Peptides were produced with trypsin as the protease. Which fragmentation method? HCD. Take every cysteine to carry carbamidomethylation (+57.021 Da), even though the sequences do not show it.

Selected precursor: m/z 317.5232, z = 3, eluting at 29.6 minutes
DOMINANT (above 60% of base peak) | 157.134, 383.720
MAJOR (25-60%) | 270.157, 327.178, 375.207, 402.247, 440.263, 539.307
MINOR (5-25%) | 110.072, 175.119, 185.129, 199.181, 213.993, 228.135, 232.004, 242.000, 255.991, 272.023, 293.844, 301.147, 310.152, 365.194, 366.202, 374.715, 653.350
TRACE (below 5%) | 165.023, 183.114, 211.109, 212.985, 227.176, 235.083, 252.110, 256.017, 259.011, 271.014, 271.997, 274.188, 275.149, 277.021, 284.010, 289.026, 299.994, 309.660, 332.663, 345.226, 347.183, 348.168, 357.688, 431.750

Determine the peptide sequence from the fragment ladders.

Precursor record: m/z 317.5232 | charge 3+ | neutral mass 949.548 Da.

We read the y series from the C-terminus, starting from water plus a proton (19.018):
y1 175.119: +156.101 = R
y2 274.188: +99.069 = V
y3 345.226: +71.038 = A
y4 402.247: +57.021 = G
y5 539.307: +137.060 = H
y6 653.350: +114.043 = N
From the last y ion to the intact peptide (MH+): 297.21 = an open gap

Sequence with mass gaps: [297.21 Da]NHGAVR.

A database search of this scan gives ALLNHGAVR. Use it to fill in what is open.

- ALL: calculated 297.205, observed 297.21
Whole peptide: calculated 949.546 Da, measured 949.548.

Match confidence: almost certain
Fragment matches: 383.720 y7++, 157.134 a2, 270.157 y5++, 375.207 y7-NH3++, 327.178 y6++, 402.247 y4, 440.263 y8++, 539.307 y5, 185.129 b2, 653.350 y6, 110.072 H immonium, 365.194 internal-LNH, 175.119 y1, 199.181 internal-LL-CO, 228.135 internal-LN, 293.844 y8+++, 431.750 y8-NH3++, 252.110 internal-NH, 345.226 y3, 227.176 internal-LL, 274.188 y2